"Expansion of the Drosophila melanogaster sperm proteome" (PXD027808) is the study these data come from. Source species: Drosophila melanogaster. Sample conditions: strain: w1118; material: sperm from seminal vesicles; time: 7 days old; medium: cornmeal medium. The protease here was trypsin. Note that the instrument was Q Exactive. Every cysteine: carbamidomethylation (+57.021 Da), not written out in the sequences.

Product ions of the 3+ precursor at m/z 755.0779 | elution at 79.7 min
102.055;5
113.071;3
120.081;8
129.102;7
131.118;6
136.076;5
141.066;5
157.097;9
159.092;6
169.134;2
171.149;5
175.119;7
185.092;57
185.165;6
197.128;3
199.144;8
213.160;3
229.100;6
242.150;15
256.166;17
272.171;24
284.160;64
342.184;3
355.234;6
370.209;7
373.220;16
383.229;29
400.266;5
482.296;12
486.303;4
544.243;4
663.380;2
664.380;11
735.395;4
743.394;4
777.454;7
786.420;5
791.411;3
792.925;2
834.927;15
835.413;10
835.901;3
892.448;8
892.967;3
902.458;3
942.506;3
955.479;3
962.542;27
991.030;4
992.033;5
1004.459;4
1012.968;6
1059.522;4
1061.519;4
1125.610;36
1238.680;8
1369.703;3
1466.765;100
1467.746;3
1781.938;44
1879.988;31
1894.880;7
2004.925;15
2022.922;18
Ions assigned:
y1 175.119
y2 272.171
y3 400.266
y5 664.380
y6 777.454
y8 962.542
y9 1125.610
y10 1238.680
y12 1466.765
y13²⁺ 791.411
y14²⁺ 834.927
y15 1781.938
b2 185.092
b3 284.160
b4 383.229
b5 482.296
a2 157.097
a3 256.166
a4 355.234
int VV-CO 171.149
int VI-CO 185.165
int VV 199.144
int VI 213.160
int PM 229.100
int QI 242.150
int PML 342.184
Y immonium 136.076
Ranked matches: {"[Delta:H(2)C(2)]-TGVVVISDPMLYGQITYKPR": 0.85}
Modified residues: an acetaldehyde adduct on the N-terminus
Monoisotopic mass: 2262.2082 Da
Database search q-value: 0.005
Protein: Cytosol aminopeptidase (S-Lap3, Q961W5)
Protein positions: 377-396
Organism: Drosophila melanogaster
Order taken from the database: T1-G2, P9-M10, G13-Q14, T16-Y17